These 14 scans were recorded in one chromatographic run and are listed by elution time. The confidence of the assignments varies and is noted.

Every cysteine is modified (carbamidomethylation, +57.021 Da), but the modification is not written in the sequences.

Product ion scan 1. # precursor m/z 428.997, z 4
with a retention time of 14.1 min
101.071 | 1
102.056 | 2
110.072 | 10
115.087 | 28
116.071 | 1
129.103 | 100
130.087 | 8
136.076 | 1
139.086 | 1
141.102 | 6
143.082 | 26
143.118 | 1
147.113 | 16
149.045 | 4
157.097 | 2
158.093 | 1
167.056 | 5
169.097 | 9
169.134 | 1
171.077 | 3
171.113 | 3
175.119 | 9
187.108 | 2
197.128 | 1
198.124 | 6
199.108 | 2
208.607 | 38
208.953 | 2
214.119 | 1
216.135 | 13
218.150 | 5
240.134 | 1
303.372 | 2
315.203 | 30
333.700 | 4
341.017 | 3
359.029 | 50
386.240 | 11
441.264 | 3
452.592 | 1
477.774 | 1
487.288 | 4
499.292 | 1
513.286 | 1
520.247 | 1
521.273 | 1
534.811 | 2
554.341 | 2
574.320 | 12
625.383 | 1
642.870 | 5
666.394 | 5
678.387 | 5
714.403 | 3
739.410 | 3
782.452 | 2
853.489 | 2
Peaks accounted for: no ion series assigned
Candidate sequences: unknown

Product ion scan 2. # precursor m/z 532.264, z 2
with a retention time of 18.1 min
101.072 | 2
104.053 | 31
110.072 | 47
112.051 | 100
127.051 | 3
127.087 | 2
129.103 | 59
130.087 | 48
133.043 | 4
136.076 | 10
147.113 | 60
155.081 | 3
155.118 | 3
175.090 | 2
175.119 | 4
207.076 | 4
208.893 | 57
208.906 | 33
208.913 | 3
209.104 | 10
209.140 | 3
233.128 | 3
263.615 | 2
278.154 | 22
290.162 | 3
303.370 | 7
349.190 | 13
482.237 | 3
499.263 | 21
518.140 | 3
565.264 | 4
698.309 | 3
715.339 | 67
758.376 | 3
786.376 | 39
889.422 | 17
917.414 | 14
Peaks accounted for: 147.113 -> y1; 278.154 -> y2; 349.190 -> y3; 565.264 -> y5; 499.263 -> b4; 715.339 -> b6; 786.376 -> b7; 917.414 -> b8; 129.103 -> y1-H2O; 130.087 -> y1-NH3; 482.237 -> b4-NH3; 698.309 -> b6-NH3; 758.376 -> a7; 889.422 -> a8; 104.053 -> imm(M)
Candidate sequences:
#1 RLNDTDAMK 85%
#2 none of these 15%
Formula: C42H74N14O16S | Backbone bonds with an ion: 4 of 8 | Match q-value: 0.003 | Stretches of unproven order: R1-D4, T5-D6

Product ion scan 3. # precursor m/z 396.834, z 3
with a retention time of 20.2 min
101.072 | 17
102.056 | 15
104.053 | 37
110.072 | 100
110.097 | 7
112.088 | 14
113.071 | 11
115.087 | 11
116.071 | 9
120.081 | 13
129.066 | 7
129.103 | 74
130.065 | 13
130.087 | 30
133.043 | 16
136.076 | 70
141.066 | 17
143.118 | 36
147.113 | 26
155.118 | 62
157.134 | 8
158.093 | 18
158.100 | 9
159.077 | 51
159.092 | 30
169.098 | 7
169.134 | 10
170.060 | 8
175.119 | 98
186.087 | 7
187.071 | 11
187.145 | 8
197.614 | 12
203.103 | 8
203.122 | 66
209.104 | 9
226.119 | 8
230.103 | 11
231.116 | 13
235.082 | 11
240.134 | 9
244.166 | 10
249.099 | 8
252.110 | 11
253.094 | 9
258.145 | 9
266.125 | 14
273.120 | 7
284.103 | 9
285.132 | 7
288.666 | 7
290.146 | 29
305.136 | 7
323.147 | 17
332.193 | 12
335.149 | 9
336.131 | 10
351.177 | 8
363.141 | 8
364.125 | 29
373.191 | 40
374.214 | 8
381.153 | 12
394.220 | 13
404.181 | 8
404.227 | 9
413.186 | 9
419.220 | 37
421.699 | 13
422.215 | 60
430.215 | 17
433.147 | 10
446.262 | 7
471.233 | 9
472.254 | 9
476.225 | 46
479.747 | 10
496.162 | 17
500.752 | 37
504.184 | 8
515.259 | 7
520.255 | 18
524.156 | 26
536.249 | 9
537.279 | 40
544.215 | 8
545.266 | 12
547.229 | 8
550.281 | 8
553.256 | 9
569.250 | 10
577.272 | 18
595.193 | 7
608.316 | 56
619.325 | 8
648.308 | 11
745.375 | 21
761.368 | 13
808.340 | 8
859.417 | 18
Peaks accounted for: 175.119 -> y1; 290.146 -> y2; 476.225 -> y3; 577.272 -> y4; 648.308 -> y5; 808.340 -> y6; 381.153 -> b3; 158.093 -> y1-NH3; 273.120 -> y2-NH3; 230.103 -> y3-NH3^2; 363.141 -> b3-H2O; 364.125 -> b3-NH3; 524.156 -> b4-NH3; 595.193 -> b5-NH3; 101.072 -> a1; 110.072 -> imm(H); 112.088 -> imm(R-NH3); 133.043 -> imm(C(cam)); 159.092 -> imm(W)
Candidate sequences:
#1 QDHCATWDR 95%
Formula: C48H69N17O17S | Backbone bonds with an ion: 6 of 8 | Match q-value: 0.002 | Stretches of unproven order: Q1-H3

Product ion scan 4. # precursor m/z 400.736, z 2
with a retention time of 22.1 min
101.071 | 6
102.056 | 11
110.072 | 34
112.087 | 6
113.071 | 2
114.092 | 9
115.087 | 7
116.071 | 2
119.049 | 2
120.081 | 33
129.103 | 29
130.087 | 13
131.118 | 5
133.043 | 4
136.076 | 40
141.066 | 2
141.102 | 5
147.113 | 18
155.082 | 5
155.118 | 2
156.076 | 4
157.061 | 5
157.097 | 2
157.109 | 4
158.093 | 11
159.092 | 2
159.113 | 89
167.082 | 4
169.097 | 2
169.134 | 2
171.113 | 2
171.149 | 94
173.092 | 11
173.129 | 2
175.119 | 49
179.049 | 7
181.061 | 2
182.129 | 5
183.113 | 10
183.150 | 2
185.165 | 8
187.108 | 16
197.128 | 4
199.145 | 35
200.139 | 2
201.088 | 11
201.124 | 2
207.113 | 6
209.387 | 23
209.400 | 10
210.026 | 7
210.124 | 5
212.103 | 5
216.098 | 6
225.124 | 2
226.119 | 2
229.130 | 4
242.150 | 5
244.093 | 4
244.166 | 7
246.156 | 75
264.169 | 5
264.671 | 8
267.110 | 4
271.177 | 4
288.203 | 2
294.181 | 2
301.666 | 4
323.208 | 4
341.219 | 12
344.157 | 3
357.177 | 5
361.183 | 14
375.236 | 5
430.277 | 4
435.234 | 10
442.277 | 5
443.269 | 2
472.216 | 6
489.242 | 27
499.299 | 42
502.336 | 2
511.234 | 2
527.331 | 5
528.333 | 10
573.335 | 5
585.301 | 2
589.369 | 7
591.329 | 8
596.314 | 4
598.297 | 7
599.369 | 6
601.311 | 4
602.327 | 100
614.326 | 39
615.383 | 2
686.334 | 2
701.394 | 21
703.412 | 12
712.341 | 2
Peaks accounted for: 175.119 -> y1; 246.156 -> y2; 361.183 -> y3; 489.242 -> y4; 602.327 -> y5; 301.666 -> y5^2; 701.394 -> y6; 199.145 -> b2; 157.109 -> y1-H2O; 158.093 -> y1-NH3; 229.130 -> y2-NH3; 344.157 -> y3-NH3; 472.216 -> y4-NH3; 585.301 -> y5-NH3; 171.149 -> a2; 341.219 -> VLQ internal; 357.177 -> LQD internal; 101.071 -> imm(Q); 112.087 -> imm(R-NH3)
Candidate sequences:
#1 VVLQDAR 95%
Formula: C34H61N11O11 | Backbone bonds with an ion: 6 of 6 | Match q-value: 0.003 | Stretches of unproven order: none

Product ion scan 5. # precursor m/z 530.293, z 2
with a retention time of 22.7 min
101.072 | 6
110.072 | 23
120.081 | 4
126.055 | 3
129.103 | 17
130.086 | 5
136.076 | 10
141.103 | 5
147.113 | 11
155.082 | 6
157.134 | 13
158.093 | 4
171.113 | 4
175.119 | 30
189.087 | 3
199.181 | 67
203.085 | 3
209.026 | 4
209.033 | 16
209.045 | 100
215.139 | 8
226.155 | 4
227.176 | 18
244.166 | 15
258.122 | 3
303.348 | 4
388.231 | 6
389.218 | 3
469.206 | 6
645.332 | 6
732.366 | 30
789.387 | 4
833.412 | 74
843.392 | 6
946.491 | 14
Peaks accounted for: 175.119 -> y1; 645.332 -> y5; 732.366 -> y6; 833.412 -> y7; 946.491 -> y8; 227.176 -> b2; 158.093 -> y1-NH3; 199.181 -> a2; 189.087 -> TS internal; 215.139 -> LT internal; 101.072 -> imm(Q)
Candidate sequences:
#1 ILTSDQQVR 90%
Formula: C44H78N14O16 | Backbone bonds with an ion: 5 of 8 | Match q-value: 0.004 | Stretches of unproven order: D5-V8

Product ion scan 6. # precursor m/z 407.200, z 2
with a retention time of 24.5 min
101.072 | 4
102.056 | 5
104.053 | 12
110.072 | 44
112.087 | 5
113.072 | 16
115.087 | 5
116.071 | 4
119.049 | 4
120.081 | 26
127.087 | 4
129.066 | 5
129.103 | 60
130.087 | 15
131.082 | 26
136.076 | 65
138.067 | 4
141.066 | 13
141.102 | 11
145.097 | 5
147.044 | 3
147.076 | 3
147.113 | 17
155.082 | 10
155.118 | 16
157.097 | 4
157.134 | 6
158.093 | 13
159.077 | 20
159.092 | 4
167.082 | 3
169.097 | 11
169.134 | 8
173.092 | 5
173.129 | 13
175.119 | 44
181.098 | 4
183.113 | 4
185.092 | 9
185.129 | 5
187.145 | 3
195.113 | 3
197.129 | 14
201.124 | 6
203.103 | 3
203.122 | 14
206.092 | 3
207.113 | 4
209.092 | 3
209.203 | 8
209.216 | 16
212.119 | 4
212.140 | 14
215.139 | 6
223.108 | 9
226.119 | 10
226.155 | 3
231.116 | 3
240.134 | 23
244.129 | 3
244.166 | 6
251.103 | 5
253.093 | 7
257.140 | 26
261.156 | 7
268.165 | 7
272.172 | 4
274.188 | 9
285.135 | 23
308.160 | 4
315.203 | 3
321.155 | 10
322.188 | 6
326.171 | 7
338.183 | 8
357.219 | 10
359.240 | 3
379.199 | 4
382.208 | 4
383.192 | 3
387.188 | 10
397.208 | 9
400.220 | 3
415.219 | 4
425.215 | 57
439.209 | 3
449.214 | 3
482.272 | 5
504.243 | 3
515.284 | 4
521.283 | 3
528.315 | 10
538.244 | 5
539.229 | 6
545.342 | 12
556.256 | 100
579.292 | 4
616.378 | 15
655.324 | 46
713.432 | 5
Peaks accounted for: 175.119 -> y1; 338.183 -> y2; 425.215 -> y3; 556.256 -> y4; 655.324 -> y5; 159.077 -> b2; 158.093 -> y1-NH3; 321.155 -> y2-NH3; 538.244 -> y4-H2O; 539.229 -> y4-NH3; 141.066 -> b2-H2O; 240.134 -> b3-H2O; 131.082 -> a2; 104.053 -> imm(M); 112.087 -> imm(R-NH3); 136.076 -> imm(Y)
Candidate sequences:
#1 GTVMSYR 90%
Formula: C34H56N10O11S | Backbone bonds with an ion: 5 of 6 | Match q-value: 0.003 | Stretches of unproven order: G1-T2

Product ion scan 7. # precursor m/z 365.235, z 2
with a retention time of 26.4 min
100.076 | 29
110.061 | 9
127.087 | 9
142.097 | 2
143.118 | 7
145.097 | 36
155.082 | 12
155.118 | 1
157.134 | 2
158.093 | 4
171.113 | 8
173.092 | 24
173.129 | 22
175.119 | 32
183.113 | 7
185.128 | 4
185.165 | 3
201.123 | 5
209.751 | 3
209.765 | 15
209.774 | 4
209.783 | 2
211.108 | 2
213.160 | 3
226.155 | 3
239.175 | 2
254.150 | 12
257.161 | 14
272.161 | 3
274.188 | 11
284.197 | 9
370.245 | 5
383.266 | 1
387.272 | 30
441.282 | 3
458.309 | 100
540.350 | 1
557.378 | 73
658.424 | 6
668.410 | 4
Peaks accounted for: 175.119 -> y1; 387.272 -> y3; 458.309 -> y4; 557.378 -> y5; 658.424 -> y6; 173.092 -> b2; 272.161 -> b3; 158.093 -> y1-NH3; 370.245 -> y3-NH3; 441.282 -> y4-NH3; 540.350 -> y5-NH3; 155.082 -> b2-H2O; 254.150 -> b3-H2O; 145.097 -> a2; 143.118 -> VA-CO internal; 171.113 -> VA internal; 173.129 -> TV-CO internal; 183.113 -> TV-H2O internal; 185.165 -> VL-CO internal; 201.123 -> TV internal; 213.160 -> VL internal; 284.197 -> AVL internal; 383.266 -> VAVL internal
Candidate sequences:
#1 ATVAVLR 85%
#2 ATVALVR 5%
The order of two neighbouring residues is in doubt.
Formula: C32H60N10O9 | Backbone bonds with an ion: 5 of 6 | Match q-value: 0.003 | Protein match: Solute carrier organic anion transporter family member (A0A1I8GZJ6) | Residues: 21-27 | Stretches of unproven order: V5-L6

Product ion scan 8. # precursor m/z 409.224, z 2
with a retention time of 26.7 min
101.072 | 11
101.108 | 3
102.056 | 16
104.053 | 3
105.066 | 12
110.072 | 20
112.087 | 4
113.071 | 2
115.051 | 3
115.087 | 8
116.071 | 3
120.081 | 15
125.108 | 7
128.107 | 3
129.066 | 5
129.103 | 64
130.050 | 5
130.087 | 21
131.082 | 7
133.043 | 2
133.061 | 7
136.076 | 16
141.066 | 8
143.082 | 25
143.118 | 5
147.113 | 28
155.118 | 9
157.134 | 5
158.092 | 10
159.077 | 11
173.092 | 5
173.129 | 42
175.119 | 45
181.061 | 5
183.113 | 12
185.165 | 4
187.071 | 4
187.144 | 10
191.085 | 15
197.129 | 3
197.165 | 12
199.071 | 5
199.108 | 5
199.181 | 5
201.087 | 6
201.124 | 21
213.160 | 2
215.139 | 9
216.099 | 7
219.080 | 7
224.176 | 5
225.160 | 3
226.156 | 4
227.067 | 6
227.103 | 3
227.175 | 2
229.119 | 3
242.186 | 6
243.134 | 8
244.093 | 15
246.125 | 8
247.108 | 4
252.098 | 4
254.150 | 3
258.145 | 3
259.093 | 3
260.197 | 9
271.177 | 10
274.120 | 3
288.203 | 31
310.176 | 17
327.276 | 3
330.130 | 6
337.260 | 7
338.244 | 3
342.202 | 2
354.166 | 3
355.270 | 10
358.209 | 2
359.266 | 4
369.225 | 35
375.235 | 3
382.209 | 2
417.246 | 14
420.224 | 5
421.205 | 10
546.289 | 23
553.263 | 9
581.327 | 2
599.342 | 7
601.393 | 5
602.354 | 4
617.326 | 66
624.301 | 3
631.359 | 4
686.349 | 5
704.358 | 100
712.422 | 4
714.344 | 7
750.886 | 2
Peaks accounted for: 175.119 -> y1; 288.203 -> y2; 417.246 -> y3; 546.289 -> y4; 617.326 -> y5; 704.358 -> y6; 201.124 -> b2; 158.092 -> y1-NH3; 271.177 -> y2-NH3; 686.349 -> y6-H2O; 183.113 -> b2-H2O; 254.150 -> b3-H2O; 173.129 -> a2; 330.130 -> AEE internal; 102.056 -> imm(E); 112.087 -> imm(R-NH3)
Candidate sequences:
#1 LSAEELR 98%
Formula: C34H60N10O13 | Backbone bonds with an ion: 6 of 6 | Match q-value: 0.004 | Stretches of unproven order: none

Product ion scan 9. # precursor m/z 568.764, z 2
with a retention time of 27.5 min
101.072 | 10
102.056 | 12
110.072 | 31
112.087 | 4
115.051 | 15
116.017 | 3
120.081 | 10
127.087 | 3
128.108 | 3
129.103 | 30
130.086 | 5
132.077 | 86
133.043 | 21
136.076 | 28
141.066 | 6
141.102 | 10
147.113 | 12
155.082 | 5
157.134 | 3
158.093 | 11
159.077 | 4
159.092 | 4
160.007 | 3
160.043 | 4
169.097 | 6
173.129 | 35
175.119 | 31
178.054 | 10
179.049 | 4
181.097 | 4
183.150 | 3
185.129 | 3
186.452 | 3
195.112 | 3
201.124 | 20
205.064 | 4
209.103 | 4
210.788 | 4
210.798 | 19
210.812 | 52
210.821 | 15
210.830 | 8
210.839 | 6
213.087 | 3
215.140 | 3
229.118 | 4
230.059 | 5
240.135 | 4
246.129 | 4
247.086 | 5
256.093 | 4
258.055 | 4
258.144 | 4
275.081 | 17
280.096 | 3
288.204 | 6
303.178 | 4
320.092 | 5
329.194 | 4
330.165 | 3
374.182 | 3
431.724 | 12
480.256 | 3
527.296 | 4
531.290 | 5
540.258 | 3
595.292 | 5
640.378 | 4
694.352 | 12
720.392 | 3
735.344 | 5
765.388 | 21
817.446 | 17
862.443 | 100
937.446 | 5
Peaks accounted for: 175.119 -> y1; 288.204 -> y2; 531.290 -> y4; 694.352 -> y5; 765.388 -> y6; 862.443 -> y7; 431.724 -> y7^2; 275.081 -> b2; 158.093 -> y1-NH3; 258.055 -> b2-NH3; 247.086 -> a2; 102.056 -> imm(E); 112.087 -> imm(R-NH3); 133.043 -> imm(C(cam)); 136.076 -> imm(Y)
Candidate sequences:
#1 NCPAYNELR 95%
Formula: C47H73N15O16S | Backbone bonds with an ion: 6 of 8 | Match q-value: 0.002 | Stretches of unproven order: N1-C2, N6-E7

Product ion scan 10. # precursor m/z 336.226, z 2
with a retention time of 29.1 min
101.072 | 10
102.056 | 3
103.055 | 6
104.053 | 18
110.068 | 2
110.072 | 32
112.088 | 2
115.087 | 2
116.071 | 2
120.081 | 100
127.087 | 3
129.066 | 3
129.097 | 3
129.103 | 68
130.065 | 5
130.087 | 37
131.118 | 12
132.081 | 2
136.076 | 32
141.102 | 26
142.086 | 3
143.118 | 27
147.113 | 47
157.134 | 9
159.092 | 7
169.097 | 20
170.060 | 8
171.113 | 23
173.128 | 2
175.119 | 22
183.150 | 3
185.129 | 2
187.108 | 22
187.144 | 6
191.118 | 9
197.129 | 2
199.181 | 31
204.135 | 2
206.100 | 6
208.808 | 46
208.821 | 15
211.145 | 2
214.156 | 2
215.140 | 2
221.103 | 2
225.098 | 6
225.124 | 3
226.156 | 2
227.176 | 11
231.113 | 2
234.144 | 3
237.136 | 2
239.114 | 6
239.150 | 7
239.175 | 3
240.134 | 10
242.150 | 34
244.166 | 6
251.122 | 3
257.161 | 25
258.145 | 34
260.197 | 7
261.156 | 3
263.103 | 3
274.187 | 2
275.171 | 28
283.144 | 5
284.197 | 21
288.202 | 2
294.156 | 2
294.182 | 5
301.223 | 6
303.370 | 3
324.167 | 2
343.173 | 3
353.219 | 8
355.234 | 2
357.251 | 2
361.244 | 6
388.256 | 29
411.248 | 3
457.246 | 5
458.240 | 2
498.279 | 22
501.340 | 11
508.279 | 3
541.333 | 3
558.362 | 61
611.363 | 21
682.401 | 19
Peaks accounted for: 147.113 -> y1; 388.256 -> y4; 501.340 -> y5; 558.362 -> y6; 171.113 -> b2; 284.197 -> b3; 355.234 -> b4; 129.103 -> y1-H2O; 130.087 -> y1-NH3; 541.333 -> y6-NH3; 143.118 -> a2; 242.150 -> GIA internal
Candidate sequences:
#1 LGIAVAK 70%
#2 none of these 30%

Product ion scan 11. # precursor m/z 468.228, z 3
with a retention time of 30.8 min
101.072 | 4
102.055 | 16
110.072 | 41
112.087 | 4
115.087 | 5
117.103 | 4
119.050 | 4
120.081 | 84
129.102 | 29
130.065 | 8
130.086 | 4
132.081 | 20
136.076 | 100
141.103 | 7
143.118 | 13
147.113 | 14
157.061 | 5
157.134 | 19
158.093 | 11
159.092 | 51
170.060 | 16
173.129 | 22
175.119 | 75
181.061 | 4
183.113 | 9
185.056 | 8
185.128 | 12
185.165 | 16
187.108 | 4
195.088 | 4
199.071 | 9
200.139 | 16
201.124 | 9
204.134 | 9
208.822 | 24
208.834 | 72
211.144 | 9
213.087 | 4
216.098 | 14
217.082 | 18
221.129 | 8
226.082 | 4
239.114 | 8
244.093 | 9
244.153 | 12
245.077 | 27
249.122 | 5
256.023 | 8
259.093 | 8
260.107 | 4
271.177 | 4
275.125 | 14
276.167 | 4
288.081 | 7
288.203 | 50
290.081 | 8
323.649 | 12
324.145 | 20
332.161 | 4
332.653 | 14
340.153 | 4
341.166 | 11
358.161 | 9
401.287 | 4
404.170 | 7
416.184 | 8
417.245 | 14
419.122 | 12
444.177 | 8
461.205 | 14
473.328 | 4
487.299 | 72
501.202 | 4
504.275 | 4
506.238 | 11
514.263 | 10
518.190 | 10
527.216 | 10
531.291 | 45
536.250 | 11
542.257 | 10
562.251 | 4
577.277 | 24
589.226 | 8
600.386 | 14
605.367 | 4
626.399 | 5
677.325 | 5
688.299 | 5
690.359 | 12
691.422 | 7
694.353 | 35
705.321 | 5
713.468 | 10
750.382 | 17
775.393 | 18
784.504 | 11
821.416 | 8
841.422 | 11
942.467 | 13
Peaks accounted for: no ion series assigned
Candidate sequences: no peptide assigned
Part of the spectrum fits: VCEEVAIIPSKR [z=3] - 175.119 -> y1; 260.107 -> b2; 487.299 -> y4; 518.190 -> b4; 600.386 -> y5; 688.299 -> b6; 713.468 -> y6; 784.504 -> y7

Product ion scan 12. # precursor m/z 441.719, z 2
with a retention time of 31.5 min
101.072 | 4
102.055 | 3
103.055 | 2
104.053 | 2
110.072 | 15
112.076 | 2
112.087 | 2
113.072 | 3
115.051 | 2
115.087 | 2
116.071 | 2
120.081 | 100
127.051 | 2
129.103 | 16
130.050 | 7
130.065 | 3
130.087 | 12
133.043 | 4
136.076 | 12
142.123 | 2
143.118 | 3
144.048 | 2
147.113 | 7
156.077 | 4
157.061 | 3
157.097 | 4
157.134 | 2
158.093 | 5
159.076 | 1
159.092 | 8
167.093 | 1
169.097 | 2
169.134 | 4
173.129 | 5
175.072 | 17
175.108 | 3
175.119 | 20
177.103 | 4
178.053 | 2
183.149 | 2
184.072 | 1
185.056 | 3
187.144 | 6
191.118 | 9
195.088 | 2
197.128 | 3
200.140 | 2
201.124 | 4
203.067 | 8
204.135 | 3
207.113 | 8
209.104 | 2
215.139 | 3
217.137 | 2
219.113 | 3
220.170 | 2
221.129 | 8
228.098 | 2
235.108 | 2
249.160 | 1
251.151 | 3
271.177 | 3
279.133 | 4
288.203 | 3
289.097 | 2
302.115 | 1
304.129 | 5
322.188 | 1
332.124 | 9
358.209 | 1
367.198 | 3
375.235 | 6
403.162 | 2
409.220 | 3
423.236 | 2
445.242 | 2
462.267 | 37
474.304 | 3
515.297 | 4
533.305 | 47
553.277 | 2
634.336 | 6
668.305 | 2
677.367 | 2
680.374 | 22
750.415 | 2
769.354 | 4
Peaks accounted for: 175.119 -> y1; 288.203 -> y2; 375.235 -> y3; 462.267 -> y4; 533.305 -> y5; 680.374 -> y6; 203.067 -> b2; 158.093 -> y1-NH3; 271.177 -> y2-NH3; 358.209 -> y3-NH3; 445.242 -> y4-NH3; 515.297 -> y5-H2O; 185.056 -> b2-H2O; 332.124 -> b3-H2O; 403.162 -> b4-H2O; 175.072 -> a2; 159.076 -> AS internal; 173.129 -> SL-CO internal; 191.118 -> FA-CO internal; 201.124 -> SL internal; 207.113 -> SF-CO internal; 219.113 -> FA internal; 235.108 -> SF internal; 112.087 -> imm(R-NH3); 120.081 -> imm(F)
Candidate sequences:
#1 DSFASSLR 98%
Formula: C37H59N11O14 | Backbone bonds with an ion: 6 of 7 | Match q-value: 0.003 | Stretches of unproven order: D1-S2

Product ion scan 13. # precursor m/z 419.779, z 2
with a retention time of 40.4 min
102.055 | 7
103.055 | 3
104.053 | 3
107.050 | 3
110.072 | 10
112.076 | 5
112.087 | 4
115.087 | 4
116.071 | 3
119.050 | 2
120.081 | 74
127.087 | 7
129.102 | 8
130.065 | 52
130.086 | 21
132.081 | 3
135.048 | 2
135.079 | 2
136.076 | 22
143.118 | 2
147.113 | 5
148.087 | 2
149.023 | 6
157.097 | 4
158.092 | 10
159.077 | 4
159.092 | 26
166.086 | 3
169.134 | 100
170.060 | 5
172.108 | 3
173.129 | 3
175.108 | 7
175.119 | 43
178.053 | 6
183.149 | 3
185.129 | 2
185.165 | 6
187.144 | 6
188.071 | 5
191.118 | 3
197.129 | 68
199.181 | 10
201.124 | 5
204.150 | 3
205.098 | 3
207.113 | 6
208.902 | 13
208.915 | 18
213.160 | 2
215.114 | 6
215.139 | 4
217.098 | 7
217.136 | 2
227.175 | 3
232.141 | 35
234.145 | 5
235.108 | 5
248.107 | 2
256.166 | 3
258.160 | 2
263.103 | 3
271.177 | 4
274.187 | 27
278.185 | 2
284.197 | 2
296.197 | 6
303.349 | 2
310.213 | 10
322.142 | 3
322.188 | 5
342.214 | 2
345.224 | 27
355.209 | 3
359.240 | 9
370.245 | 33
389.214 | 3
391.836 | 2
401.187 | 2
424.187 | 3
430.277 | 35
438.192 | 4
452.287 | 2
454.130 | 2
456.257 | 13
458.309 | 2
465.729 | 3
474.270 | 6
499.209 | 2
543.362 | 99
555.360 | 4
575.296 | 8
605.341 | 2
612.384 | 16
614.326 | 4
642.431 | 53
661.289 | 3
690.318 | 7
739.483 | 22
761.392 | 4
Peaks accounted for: 175.119 -> y1; 359.240 -> y3; 430.277 -> y4; 543.362 -> y5; 642.431 -> y6; 739.483 -> y7; 370.245 -> y7^2; 197.129 -> b2; 296.197 -> b3; 158.092 -> y1-NH3; 271.177 -> y2-NH3; 342.214 -> y3-NH3; 278.185 -> b3-H2O; 169.134 -> a2; 185.129 -> LA internal; 185.165 -> VL-CO internal; 213.160 -> VL internal; 256.166 -> LAA internal; 284.197 -> VLA internal; 310.213 -> PVL internal; 452.287 -> PVLAA internal; 112.087 -> imm(R-NH3)
Candidate sequences:
#1 VPVLAALR 95%
Formula: C39H71N11O9 | Backbone bonds with an ion: 6 of 7 | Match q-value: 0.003 | Stretches of unproven order: A6-L7

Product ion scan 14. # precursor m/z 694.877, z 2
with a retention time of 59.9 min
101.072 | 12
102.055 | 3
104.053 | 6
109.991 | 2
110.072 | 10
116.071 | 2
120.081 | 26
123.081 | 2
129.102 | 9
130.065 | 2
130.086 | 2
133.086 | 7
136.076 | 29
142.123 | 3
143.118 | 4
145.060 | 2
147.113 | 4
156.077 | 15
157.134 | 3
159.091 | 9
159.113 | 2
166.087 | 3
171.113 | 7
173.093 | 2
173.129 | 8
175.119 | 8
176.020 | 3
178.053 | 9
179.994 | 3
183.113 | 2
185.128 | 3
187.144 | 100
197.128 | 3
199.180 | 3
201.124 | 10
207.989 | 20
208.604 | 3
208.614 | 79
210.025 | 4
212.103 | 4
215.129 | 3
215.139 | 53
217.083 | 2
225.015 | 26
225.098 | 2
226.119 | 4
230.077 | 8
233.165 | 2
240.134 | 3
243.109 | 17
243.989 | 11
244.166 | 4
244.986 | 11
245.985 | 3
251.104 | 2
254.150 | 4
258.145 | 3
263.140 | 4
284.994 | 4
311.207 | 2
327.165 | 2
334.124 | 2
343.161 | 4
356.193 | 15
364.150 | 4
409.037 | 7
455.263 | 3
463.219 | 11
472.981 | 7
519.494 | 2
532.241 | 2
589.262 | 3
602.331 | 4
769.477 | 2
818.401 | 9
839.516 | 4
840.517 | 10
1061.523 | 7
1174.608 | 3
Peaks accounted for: no ion series assigned
Candidate sequences: none found

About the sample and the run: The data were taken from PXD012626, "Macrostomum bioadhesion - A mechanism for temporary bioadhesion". Sample organism: Macrostomum lignano. Sample conditions: strain: DV1; material: tail tissue; extract: deglycosylated. Proteolysis: trypsin. Recorded with HCD fragmentation (instrument: Q Exactive).